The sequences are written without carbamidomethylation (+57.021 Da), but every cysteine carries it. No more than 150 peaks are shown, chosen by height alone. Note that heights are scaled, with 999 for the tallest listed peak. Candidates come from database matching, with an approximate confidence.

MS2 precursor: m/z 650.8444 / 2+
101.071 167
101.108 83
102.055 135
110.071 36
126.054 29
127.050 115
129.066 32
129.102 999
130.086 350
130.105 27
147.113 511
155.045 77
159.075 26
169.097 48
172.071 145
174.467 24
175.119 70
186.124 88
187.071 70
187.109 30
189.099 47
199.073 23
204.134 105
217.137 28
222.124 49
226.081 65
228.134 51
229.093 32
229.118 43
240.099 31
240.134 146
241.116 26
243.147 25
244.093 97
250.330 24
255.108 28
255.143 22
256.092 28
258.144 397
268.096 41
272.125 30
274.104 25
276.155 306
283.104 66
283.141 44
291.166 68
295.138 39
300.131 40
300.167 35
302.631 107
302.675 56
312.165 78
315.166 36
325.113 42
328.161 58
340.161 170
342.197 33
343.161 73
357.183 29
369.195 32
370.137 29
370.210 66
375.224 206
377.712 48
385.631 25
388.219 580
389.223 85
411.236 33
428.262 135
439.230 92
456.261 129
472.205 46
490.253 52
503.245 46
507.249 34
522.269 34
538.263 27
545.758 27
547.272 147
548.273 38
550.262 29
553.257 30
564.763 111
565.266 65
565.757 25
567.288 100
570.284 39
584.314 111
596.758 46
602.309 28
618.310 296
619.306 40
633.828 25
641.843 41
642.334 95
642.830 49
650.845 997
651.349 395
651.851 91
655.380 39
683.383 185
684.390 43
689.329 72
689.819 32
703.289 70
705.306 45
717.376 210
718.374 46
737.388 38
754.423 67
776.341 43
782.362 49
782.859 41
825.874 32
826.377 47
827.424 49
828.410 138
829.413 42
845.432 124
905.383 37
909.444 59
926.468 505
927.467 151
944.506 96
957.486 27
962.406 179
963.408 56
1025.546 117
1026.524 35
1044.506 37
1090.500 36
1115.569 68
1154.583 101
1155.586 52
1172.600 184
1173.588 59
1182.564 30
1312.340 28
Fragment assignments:
101.071 → Imm-Q
101.108 → a1
102.055 → Imm-E
129.066 → int AG
129.102 → y1-H2O
130.086 → y1-NH3
130.105 → y1-H2O 13C
147.113 → y1
169.097 → b2-NH3
172.071 → int GN
186.124 → b2
228.134 → int VQ
229.093 → int GGN
229.118 → int VE
243.147 → b3
244.093 → int AGD
258.144 → y2-H2O
272.125 → int GDV
276.155 → y2
328.161 → int GGNV
340.161 → b4-NH3
342.197 → b7 2+
343.161 → int VAGD
357.183 → b4
369.195 → b8-NH3 2+
375.224 → y3
377.712 → b8 2+
428.262 → a5
439.230 → b5-NH3
456.261 → b5
490.253 → y4
547.272 → y5
548.273 → y5 13C
567.288 → b6-NH3
584.314 → b6
618.310 → y6
641.843 → p-H2O 2+
642.334 → p-NH3 2+
642.830 → p-NH3 2+ 13C
650.845 → p 2+
651.349 → p 2+ 13C
651.851 → p 2+ 13C2
683.383 → b7
684.390 → b7 13C
717.376 → y7
718.374 → y7 13C
737.388 → b8-NH3
754.423 → b8
827.424 → y8-H2O
828.410 → y8-NH3
829.413 → y8-NH3 13C
845.432 → y8
909.444 → b10-NH3
926.468 → b10
927.467 → b10 13C
944.506 → y9
1025.546 → b11
1115.569 → y11
1154.583 → b12
1155.586 → b12 13C
1172.600 → y12
Proposed sequence: KGGNVQVAGDVEK (0.99)
Elemental formula: C54H93N17O20
Matched intensity: 69%
Bond coverage: 12 of 12
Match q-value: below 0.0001
Source protein: Aspartate--tRNA ligase, cytoplasmic (EmuJ_000777100, A0A068YAA8)
Order not fixed by the main ion series: none

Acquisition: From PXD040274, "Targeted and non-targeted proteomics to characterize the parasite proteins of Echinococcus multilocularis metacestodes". The biological source of the sample is Echinococcus multilocularis. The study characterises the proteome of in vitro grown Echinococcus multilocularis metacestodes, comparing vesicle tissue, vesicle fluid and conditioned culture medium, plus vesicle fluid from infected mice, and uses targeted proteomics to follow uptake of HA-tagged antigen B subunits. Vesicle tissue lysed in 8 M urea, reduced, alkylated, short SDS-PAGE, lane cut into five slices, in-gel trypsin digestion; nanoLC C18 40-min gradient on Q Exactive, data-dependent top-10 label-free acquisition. Sample conditions: material: metacestode vesicle tissue; method: nanoLC C18, Q Exactive, data-dependent label-free. Digestion protease: trypsin. The peptide ions were fragmented by HCD.